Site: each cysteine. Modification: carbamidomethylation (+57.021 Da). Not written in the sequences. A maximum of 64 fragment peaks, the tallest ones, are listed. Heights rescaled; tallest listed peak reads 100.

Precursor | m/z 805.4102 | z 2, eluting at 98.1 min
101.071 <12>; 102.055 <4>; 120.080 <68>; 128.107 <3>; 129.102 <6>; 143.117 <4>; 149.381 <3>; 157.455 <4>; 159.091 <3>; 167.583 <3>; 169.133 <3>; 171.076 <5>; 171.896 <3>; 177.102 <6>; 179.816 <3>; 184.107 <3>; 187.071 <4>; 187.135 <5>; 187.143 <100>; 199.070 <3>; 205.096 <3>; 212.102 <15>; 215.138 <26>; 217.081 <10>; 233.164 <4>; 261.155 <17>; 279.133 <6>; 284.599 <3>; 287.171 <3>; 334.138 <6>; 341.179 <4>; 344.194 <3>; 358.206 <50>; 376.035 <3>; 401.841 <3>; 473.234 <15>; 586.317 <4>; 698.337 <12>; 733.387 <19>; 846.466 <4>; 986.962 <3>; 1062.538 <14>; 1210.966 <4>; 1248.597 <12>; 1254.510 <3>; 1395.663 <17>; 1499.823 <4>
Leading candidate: TLFGESEIFLDPNK (firm)
PTMs: none
Monoisotopic mass: 1608.8035 Da
Bond coverage: 9 of 13
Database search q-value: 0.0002
Protein's organism: Brugia malayi
Annotated peaks: immonium E at 102.055; immonium F at 120.080; y1-18 at 129.102; FG-28 internal at 177.102; PN-28 internal at 184.107; GE internal at 187.071; a2 at 187.143; ES-18 internal at 199.070; FG internal at 205.096; PN internal at 212.102; b2 at 215.138; ES internal at 217.081; y2 at 261.155; FGE internal at 334.138; y3-17 at 341.179; b3-18 at 344.194; y3 at 358.206; y4 at 473.234; y5 at 586.317; y12^2 at 698.337; y6 at 733.387; y7 at 846.466; y9 at 1062.538; y11 at 1248.597; y12 at 1395.663

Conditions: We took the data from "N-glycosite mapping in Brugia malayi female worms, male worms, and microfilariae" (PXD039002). Derived from Brugia malayi. Conditions of this sample: material: whole worms; time: adult female; treatment: PNGase F deglycosylation in 18O water; extract: total tryptic peptides (no enrichment). Digestion was done with trypsin. Acquired on Q Exactive with HCD.